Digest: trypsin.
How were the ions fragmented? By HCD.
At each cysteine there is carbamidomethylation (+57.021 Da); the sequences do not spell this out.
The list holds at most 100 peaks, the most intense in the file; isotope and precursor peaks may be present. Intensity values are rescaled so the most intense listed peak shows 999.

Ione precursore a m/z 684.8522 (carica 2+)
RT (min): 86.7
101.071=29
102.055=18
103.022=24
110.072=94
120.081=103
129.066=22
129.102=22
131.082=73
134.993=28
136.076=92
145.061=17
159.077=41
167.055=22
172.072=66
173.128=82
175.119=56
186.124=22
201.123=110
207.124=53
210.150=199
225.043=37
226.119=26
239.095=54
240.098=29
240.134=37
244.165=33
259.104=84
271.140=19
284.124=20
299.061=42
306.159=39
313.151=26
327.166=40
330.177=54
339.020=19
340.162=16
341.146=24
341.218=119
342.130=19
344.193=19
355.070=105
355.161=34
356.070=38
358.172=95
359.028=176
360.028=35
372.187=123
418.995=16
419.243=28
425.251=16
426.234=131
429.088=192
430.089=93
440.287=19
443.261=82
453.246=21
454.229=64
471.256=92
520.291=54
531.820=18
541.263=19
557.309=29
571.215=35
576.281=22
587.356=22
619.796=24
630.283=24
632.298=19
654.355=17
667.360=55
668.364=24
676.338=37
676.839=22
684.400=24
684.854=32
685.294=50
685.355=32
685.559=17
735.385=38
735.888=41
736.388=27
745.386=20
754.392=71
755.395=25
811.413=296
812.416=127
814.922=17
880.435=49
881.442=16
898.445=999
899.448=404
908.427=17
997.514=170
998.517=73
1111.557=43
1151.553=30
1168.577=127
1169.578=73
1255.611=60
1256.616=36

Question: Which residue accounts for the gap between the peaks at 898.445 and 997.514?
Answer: The spacing comes out at 99.069. That corresponds to valine (V), residue mass 99.068.

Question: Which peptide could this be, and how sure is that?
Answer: {"LSGNVSGSFTLMR": "confident, 99%"}

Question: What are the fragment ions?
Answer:
- 120.08: immonium F
- 145.06: internal SG
- 172.07: internal GN
- 173.13: a2+
- 175.12: y1+
- 201.12: b2+
- 240.13: b3-H2O+
- 259.10: internal SGN
- 271.14: internal GNV
- 306.16: y2+
- 344.19: a4+
- 355.16: b4-NH3+
- 358.17: internal SGNV
- 372.19: b4+
- 419.24: y3+
- 443.26: a5+
- 453.25: b5-H2O+
- 454.23: b5-NH3+
- 471.26: b5+
- 520.29: y4+
- 541.26: b6-NH3+
- 576.28: y11-NH3++
- 619.80: y12-NH3++
- 667.36: y5+
- 668.36: y5+ iso1
- 676.34: prec-NH3++
- 676.84: prec-NH3++ iso1
- 684.85: prec++
- 685.36: prec++ iso1
- 754.39: y6+
- 755.40: y6+ iso1
- 811.41: y7+
- 812.42: y7+ iso1
- 880.44: y8-H2O+
- 881.44: y8-H2O+ iso1
- 898.45: y8+
- 899.45: y8+ iso1
- 997.51: y9+
- 998.52: y9+ iso1
- 1111.56: y10+
- 1151.55: y11-NH3+
- 1168.58: y11+
- 1169.58: y11+ iso1
- 1255.61: y12+
- 1256.62: y12+ iso1

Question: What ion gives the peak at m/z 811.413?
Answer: m/z 811.413 is labelled y7+, which refers to the last 7 residues (GSFTLMR), charge 1+.

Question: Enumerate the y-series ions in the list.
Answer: y1, y2, y3, y4, y5, y6, y7, y8, y9, y10, y11 and y12.

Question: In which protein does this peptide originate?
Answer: One cut domain family member 2 (ONECUT2, O95948), residues 187 to 199.